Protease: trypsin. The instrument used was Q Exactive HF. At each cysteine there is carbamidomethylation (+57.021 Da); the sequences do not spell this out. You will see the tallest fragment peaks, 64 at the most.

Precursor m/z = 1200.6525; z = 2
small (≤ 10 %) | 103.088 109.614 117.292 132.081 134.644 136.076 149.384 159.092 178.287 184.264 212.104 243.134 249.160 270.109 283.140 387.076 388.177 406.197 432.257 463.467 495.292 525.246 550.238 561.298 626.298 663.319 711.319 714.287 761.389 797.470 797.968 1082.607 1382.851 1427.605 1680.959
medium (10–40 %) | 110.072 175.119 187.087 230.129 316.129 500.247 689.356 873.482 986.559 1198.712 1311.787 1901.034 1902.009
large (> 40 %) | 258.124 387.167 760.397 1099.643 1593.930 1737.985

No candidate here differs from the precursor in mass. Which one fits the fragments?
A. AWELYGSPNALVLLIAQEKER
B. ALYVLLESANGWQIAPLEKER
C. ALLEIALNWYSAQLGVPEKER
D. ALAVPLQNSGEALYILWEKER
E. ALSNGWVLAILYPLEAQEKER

Answer: A
Per candidate, the matched b and y ions number 20 for A, 3 for B, 3 for C, 3 for D and 5 for E.

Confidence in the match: very high, 99%
Explained peaks:
136.076,imm Y
159.092,imm W
175.119,y1
212.104,internal PN
230.129,a2
243.134,internal EL
258.124,b2
283.140,internal PNA
316.129,internal WE
387.167,b3
406.197,internal ELY
432.257,y3
495.292,internal PNALV
500.247,b4
561.298,y4
663.319,b5
689.356,y5
760.397,y6
797.470,y14^2
797.968,y14^2 M+1
873.482,y7
986.559,y8
1082.607,y9-NH3
1099.643,y9
1198.712,y10
1311.787,y11
1382.851,y12
1593.930,y14
1680.959,y15
1737.985,y16
1901.034,y17